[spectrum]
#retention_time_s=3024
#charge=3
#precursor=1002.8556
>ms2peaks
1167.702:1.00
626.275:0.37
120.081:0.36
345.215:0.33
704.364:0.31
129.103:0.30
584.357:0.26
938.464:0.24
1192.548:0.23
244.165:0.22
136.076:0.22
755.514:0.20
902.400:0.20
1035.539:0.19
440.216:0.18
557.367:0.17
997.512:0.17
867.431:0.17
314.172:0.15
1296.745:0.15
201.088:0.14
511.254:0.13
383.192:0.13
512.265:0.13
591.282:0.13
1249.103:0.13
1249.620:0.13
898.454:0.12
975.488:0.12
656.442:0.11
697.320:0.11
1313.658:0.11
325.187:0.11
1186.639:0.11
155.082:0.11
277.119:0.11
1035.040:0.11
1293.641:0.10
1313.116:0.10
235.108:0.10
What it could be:
- EAIYAGVYAPLNDADFEPDSIVVLVTPK, probability 90%
Theoretical neutral mass: 3005.5274 Da
Precursor error: +5.9 ppm
Matched intensity: 65%
Bonds covered: 11 of 27
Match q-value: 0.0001
Protein: Conserved hypothetical archaeal protein (MMP1637, Q6LWR9)
Taxon: Methanococcus maripaludis
Neutral mass: 3005.545 Da
Residues the ladder does not order: E1-A2, Y4-V7, P10-F16, P18-V22, L24-V25, P27-K28
Marked peaks: 120.08 [imm. F], 129.10 [y1-H2O], 136.08 [imm. Y], 201.09 [b2], 235.11 [internal YA], 244.17 [y2], 277.12 [internal FE], 314.17 [b3], 325.19 [internal PLN], 345.22 [y3], 440.22 [internal PLND], 511.25 [internal PLNDA], 557.37 [y5], 584.36 [y11(2+)], 656.44 [y6], 704.36 [b7], 867.43 [b8], 938.46 [b9], 1035.04 [y19(2+)], 1035.54 [y19(2+) iso1], 1167.70 [y11], 1296.75 [y12]

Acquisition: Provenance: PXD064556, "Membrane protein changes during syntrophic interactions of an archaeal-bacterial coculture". Species listed for the study: Nitratidesulfovibrio vulgaris str. Hildenborough and Methanococcus maripaludis S2. Sample conditions: treatment: monoculture; material: whole cells; medium: CCMA medium, anaerobic, 37 °C; time: stationary phase. The proteins were cleaved with trypsin. The mass spectrometer used was Orbitrap Exploris 480, with HCD as the fragmentation method.